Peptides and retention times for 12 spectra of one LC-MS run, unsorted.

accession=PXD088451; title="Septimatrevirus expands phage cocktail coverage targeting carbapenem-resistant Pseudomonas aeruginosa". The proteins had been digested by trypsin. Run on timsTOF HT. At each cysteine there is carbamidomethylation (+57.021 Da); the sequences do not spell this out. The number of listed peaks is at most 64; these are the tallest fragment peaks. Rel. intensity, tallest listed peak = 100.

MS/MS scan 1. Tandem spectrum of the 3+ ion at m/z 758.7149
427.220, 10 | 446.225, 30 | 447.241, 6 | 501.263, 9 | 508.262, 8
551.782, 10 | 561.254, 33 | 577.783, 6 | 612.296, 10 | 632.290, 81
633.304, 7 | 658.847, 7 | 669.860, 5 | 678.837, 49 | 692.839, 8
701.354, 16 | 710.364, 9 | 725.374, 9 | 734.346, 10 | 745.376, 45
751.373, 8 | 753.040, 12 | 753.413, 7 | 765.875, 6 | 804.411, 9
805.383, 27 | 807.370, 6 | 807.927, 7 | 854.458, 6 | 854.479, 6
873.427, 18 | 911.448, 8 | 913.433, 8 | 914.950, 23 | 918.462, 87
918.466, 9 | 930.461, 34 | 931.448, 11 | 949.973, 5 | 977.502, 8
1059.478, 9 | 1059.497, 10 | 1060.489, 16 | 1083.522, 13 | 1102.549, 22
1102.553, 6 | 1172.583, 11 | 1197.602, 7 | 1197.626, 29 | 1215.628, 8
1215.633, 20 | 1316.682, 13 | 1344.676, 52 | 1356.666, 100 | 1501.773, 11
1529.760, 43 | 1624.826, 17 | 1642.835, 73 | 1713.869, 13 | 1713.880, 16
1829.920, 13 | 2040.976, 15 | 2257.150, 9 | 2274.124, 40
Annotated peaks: 446.225 = y4, 561.254 = y5, 632.290 = y6, 745.376 = y7, 873.427 = y8, 930.461 = y9, 1059.497 = y10, 1172.583 = y11, 1356.666 = y13, 678.837 = y13++, 734.346 = b6, 805.383 = b7, 918.462 = b8, 508.262 = b9++, 1102.549 = b10, 551.782 = b10++, 1215.628 = b11, 1344.676 = b12, 701.354 = b13++, 1529.760 = b14, 1642.835 = b15, 1713.869 = b16, 914.950 = b17++, 2040.976 = b19, 913.433 = y9-NH3, 577.783 = y11-H2O++, 949.973 = y18-NH3++, 854.458 = b8-CH4SO, 1197.626 = b11-H2O, 692.839 = b13-NH3++, 1624.826 = b15-H2O, 1316.682 = a12, 753.040 = precursor-NH3+++, 2274.124 = precursor, 427.220 = internal PSLE, 612.296 = internal PSLEGQ
Best candidate: TKEM[+15.9949]LDALPSLEGQLADPDSK
Est. probability: 0.99
Alternatives: none
RT (min): 68.2

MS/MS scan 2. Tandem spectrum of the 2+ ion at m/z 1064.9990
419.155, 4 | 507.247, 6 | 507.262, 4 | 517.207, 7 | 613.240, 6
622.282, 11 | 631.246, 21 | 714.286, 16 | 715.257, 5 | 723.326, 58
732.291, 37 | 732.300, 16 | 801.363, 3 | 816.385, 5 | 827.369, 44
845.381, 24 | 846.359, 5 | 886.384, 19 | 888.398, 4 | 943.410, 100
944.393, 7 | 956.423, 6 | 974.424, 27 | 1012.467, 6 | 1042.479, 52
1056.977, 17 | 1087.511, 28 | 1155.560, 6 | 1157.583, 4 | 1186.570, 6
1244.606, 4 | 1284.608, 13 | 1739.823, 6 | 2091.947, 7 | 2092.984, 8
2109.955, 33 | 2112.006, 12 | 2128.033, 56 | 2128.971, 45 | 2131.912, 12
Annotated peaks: 507.247 = y5, 622.282 = y6, 723.326 = y7, 886.384 = y8, 943.410 = y9, 1042.479 = y10, 1155.560 = y11, 1284.608 = y12, 517.207 = b4, 631.246 = b5, 732.291 = b6, 845.381 = b7, 974.424 = b8, 1087.511 = b9, 1186.570 = b10, 613.240 = b5-H2O, 714.286 = b6-H2O, 715.257 = b6-NH3, 827.369 = b7-H2O, 956.423 = b8-H2O, 2128.971 = precursor
Best candidate: [-17.0265]-QYNQNTIEIVGYTDSTGSR
Est. probability: 0.99
Alternatives: none
RT (min): 69.2

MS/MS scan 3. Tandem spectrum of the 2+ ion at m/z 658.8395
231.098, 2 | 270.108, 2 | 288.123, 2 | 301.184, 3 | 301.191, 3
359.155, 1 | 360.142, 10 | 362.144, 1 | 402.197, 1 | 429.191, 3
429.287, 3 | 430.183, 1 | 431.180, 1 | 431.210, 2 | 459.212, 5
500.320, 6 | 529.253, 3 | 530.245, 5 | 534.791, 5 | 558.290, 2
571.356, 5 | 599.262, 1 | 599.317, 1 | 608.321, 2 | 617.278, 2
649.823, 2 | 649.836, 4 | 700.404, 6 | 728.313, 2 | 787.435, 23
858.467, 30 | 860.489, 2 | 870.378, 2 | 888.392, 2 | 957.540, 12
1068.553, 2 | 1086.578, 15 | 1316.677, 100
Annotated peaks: 301.184 = y3, 429.287 = y4, 500.320 = y5, 571.356 = y6, 700.404 = y7, 787.435 = y8, 858.467 = y9, 957.540 = y10, 1086.578 = y11, 608.321 = y12++, 231.098 = b2, 360.142 = b3, 459.212 = b4, 530.245 = b5, 617.278 = b6, 888.392 = b9, 1068.553 = y11-H2O, 534.791 = y11-H2O++, 599.317 = y12-H2O++, 599.262 = b6-H2O, 728.313 = b7-H2O, 870.378 = b9-H2O, 649.836 = precursor-H2O++, 1316.677 = precursor, 359.155 = internal ASEA
Best candidate: TEEVASEAAKPGK
Est. probability: 0.99
Alternatives: none
RT (min): 24.1

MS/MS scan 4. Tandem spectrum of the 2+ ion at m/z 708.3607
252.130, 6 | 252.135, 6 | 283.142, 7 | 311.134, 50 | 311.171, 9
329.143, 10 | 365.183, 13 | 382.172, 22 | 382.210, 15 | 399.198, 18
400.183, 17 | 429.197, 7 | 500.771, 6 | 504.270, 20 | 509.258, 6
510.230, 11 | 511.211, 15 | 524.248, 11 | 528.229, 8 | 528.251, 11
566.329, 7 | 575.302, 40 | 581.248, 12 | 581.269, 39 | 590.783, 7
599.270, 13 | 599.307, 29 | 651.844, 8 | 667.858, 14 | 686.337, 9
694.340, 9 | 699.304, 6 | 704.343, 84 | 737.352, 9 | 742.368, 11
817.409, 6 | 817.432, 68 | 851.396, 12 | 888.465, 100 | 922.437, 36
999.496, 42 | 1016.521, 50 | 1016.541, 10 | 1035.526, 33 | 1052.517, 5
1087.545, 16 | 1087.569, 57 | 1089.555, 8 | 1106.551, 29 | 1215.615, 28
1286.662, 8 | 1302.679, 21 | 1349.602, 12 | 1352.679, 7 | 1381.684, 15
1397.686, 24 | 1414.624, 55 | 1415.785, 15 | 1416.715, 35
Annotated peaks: 504.270 = y4, 575.302 = y5, 704.343 = y6, 817.432 = y7, 888.465 = y8, 1016.521 = y9, 1087.569 = y10, 1215.615 = y11, 1286.662 = y12, 329.143 = b3, 400.183 = b4, 528.251 = b5, 599.270 = b6, 686.337 = y6-H2O, 999.496 = y9-NH3, 599.307 = y11-H2O++, 311.134 = b3-H2O, 382.172 = b4-H2O, 510.230 = b5-H2O, 511.211 = b5-NH3, 581.269 = b6-H2O, 694.340 = b7-H2O, 399.198 = internal AQAQ, 429.197 = internal LEAD
Best candidate: EAQAQALEADLEK
Est. probability: 0.99
Alternatives: none
Another precursor seems to contribute: NPVAIANNVYADR, charge 2, m/z 708.87; its peaks: 311.171 = b3, 382.210 = b4, 524.248 = y4, 566.329 = b6, 737.352 = y6, 851.396 = y7, 922.437 = y8, 1035.526 = y9, 1106.551 = y10, 1302.679 = y12
RT (min): 53.3

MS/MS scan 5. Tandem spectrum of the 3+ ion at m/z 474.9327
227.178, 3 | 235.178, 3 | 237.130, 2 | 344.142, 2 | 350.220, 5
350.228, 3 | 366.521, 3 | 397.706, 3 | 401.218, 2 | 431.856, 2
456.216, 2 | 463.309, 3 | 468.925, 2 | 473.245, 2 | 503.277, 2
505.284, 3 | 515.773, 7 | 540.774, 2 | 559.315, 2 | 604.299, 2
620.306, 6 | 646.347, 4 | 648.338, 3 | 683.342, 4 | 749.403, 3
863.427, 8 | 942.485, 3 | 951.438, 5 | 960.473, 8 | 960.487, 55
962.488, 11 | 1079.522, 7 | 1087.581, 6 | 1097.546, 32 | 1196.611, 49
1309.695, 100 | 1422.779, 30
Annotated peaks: 505.284 = y4, 620.306 = y5, 863.427 = y7, 960.487 = y8, 1097.546 = y9, 366.521 = y9+++, 1196.611 = y10, 1309.695 = y11, 227.178 = b2, 463.309 = b4, 942.485 = y8-H2O, 1079.522 = y9-H2O, 646.347 = y11-H2O++, 468.925 = precursor-H2O+++, 1422.779 = precursor, 350.220 = internal LVH, 683.342 = internal PDKDQV
Best candidate: ILVHPDKDQVMK
Est. probability: 0.99
Alternatives: none
RT (min): 39.1

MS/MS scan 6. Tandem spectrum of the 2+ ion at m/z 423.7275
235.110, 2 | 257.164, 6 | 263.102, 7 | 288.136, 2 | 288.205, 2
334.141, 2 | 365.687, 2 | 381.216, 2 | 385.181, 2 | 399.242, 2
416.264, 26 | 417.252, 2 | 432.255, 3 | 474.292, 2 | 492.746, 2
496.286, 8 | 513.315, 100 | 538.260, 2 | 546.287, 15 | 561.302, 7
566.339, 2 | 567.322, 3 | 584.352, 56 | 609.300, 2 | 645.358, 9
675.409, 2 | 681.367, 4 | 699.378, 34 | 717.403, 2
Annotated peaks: 288.205 = y2, 416.264 = y4, 513.315 = y5, 257.164 = y5++, 584.352 = y6, 699.378 = y7, 263.102 = b2, 334.141 = b3, 399.242 = y4-NH3, 496.286 = y5-NH3, 567.322 = y6-NH3, 681.367 = y7-H2O, 235.110 = a2
Best candidate: FDAPGALR
Est. probability: 0.99
Alternatives: none
RT (min): 45.7

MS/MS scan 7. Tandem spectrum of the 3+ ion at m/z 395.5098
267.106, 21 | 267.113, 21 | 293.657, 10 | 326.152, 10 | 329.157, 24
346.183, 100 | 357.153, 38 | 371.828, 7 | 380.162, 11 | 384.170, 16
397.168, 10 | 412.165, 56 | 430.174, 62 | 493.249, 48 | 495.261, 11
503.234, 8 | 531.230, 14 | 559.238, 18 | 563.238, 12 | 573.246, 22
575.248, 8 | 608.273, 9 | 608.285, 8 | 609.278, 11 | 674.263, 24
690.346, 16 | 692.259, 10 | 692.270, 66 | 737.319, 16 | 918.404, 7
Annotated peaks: 346.183 = y3, 493.249 = y4, 608.273 = y5, 918.404 = y7, 267.106 = b2, 430.174 = b3, 692.270 = b5, 329.157 = y3-NH3, 737.319 = y6-H2O, 412.165 = b3-H2O, 559.238 = b4-H2O, 674.263 = b5-H2O
Best candidate: EHYFDFNGR
Est. probability: 0.99
Alternatives: none
RT (min): 48.8

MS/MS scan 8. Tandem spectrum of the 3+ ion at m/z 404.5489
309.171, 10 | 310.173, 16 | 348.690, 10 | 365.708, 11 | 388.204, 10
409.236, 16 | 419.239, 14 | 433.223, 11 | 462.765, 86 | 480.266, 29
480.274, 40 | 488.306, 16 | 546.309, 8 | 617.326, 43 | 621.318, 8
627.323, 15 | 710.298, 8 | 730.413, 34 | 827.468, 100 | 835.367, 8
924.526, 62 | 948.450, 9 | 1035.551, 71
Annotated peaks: 409.236 = y3, 480.266 = y4, 617.326 = y5, 309.171 = y5++, 730.413 = y6, 365.708 = y6++, 827.468 = y7, 924.526 = y8, 462.765 = y8++, 1035.551 = y9-H2O, 419.239 = internal PLHA
Best candidate: GTEPPLHAHPR
Est. probability: 0.99
Alternatives: none
RT (min): 25.1

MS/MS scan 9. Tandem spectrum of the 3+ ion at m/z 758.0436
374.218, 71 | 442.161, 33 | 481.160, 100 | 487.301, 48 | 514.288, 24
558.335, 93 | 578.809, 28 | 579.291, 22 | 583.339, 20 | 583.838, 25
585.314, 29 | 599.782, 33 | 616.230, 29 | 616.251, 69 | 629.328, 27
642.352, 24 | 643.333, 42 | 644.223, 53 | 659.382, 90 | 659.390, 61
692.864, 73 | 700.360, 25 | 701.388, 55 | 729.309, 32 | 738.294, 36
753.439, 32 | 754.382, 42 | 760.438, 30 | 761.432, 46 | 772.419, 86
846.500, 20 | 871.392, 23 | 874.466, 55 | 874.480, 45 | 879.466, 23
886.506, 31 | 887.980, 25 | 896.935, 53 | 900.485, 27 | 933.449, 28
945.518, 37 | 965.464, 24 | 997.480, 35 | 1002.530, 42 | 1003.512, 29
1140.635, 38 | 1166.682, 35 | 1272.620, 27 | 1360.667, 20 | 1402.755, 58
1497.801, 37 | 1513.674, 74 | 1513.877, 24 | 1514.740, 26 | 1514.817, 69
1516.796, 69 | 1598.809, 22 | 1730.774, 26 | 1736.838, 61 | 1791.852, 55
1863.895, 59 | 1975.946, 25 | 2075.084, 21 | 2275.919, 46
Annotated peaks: 374.218 = y3, 487.301 = y4, 558.335 = y5, 659.382 = y6, 760.438 = y7, 874.480 = y8, 945.518 = y9, 1002.530 = y10, 1402.755 = y14, 481.160 = b4, 644.223 = b5, 642.352 = y6-NH3, 578.809 = y12-H2O++, 1272.620 = y13-NH3, 692.864 = y14-H2O++, 1497.801 = y15-H2O, 887.980 = y17-NH3++, 965.464 = b8-H2O, 616.230 = a5, 442.161 = internal YDY
Best candidate: SDYDYLLLDTAGANTTALAQR
Est. probability: 0.99
Alternatives: none
RT (min): 80.1

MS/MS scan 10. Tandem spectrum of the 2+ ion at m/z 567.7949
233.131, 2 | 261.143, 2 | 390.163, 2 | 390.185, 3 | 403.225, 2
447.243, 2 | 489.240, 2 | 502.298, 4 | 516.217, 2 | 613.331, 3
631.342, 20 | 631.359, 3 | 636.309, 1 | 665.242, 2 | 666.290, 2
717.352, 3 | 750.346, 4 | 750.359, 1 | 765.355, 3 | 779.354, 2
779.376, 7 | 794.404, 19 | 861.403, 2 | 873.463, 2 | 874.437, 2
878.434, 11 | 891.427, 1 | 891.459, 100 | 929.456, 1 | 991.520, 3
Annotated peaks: 403.225 = y3, 502.298 = y4, 631.342 = y5, 794.404 = y6, 891.459 = y7, 613.331 = y5-H2O, 874.437 = y7-NH3, 390.163 = internal PYE
Best candidate: SGVPYEVLDR
Est. probability: 0.99
Alternatives: none
RT (min): 55.4

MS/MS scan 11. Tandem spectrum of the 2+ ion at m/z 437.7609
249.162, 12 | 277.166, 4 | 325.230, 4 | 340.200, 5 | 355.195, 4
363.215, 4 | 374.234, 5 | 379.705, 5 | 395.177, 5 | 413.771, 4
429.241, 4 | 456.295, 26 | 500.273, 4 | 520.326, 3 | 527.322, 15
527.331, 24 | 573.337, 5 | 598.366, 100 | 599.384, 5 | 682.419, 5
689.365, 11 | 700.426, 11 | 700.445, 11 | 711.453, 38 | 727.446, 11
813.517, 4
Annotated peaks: 456.295 = y4, 527.331 = y5, 598.366 = y6, 711.453 = y7, 249.162 = a2, 429.241 = precursor-NH3++
Best candidate: YLAAPALR
Est. probability: 0.98
Alternatives: none
RT (min): 50.2

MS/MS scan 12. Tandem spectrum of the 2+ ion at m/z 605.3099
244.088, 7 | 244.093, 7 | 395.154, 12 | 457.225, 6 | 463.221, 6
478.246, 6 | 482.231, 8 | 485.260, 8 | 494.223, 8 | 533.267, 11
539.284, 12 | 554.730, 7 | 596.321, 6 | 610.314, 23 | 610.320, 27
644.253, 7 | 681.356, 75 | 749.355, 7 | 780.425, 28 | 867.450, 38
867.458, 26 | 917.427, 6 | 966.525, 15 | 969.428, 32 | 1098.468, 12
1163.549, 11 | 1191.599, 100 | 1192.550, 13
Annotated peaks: 539.284 = y4, 610.320 = y5, 681.356 = y6, 780.425 = y7, 867.458 = y8, 966.525 = y9, 244.093 = b2
Best candidate: QDVSVAATYQK
Est. probability: 0.99
Alternatives: none
Another precursor seems to contribute: IEGYTDSVGDR, charge 2, m/z 606.28; its peaks: 463.221 = b4, 533.267 = y5, 969.428 = y9, 1098.468 = y10
RT (min): 36.8